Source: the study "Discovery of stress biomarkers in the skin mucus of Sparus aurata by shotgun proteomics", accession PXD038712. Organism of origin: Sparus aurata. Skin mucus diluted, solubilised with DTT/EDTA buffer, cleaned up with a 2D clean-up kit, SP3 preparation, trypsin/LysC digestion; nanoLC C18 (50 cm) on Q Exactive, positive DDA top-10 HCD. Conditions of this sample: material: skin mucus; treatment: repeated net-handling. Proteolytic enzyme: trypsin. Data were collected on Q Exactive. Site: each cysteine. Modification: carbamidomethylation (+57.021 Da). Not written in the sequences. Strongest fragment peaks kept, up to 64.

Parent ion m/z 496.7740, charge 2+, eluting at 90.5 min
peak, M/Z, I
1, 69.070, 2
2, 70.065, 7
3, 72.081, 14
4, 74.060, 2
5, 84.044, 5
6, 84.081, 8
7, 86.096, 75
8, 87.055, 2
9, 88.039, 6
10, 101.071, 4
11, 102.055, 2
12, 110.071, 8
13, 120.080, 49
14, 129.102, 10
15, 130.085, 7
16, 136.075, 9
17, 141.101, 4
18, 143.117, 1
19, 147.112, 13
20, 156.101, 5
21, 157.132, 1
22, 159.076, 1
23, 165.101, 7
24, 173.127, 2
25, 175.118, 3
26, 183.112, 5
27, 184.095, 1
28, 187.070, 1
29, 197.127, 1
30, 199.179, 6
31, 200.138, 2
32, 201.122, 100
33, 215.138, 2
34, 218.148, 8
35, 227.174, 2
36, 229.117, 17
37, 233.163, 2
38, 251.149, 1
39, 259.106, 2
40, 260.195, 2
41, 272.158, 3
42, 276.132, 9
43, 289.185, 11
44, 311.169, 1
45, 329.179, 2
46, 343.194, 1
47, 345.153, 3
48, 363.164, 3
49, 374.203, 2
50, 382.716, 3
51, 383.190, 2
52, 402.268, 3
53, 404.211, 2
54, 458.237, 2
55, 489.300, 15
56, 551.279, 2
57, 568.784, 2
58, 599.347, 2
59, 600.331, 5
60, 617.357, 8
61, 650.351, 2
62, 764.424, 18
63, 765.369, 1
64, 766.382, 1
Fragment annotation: 147.112 y1, 260.195 y2, 650.351 y6, 201.122 b2, 272.158 b3, 343.194 b4, 129.102 y1-H2O, 130.085 y1-NH3, 183.112 b2-H2O, 74.060 a1, 173.127 a2, 159.076 int GE-CO, 187.070 int GE, 276.132 int AFG, 72.081 Imm-V, 84.044 Imm-E-H2O, 84.081 Imm-K-NH3, 86.096 Imm-L/I, 102.055 Imm-E, 120.080 Imm-F
Peptide call: TVAAFGGELK
Certainty: 99%
Mods: none | Share of listed intensity explained: 62% | Backbone bonds with an ion: 5 of 9 | Source protein: Bile salt export pump (ABCB11, A0A671Y7U9) | Protein positions: 315-324 | Residues whose order the peaks leave open: T1-V2, F5-E8